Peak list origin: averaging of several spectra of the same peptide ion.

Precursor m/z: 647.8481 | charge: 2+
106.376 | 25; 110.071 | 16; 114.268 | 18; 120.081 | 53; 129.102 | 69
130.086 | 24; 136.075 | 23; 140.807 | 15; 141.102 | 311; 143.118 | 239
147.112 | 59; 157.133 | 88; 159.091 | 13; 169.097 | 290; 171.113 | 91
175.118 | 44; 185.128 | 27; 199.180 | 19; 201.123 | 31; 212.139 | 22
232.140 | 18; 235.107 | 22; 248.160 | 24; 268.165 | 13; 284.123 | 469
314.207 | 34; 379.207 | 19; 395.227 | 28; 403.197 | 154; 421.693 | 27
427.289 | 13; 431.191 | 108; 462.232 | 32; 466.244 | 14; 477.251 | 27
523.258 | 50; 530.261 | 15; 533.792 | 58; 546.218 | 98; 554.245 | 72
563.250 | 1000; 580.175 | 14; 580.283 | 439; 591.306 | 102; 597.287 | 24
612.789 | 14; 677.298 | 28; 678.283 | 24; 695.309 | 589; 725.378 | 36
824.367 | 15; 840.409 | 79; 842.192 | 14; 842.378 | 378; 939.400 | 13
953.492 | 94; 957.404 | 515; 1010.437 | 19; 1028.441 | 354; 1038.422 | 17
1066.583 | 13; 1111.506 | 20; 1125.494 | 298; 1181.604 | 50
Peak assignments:
591.306: y10 2+
953.492: y8
840.409: y7
129.102: y1-H2O
147.112: y1
533.792: y9 2+
120.081: imm(F)
1181.604: y10
725.378: y6
314.207: a3
201.123: a2
395.227: y3
477.251: y8 2+
130.086: y1-NH3
597.287: y5
248.160: y2
1066.583: y9
Candidate sequences:
1) IN(deam)LIDKSDFTK (firm, 99%)
PTMs: deamidation on N2; Chemical formula: C58H95N13O20; Calculated mass: 1293.6816 Da; Explained intensity: 12%; Order taken from the database: S7-D8

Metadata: Sample origin: Escherichia coli. Precursors were fragmented using HCD.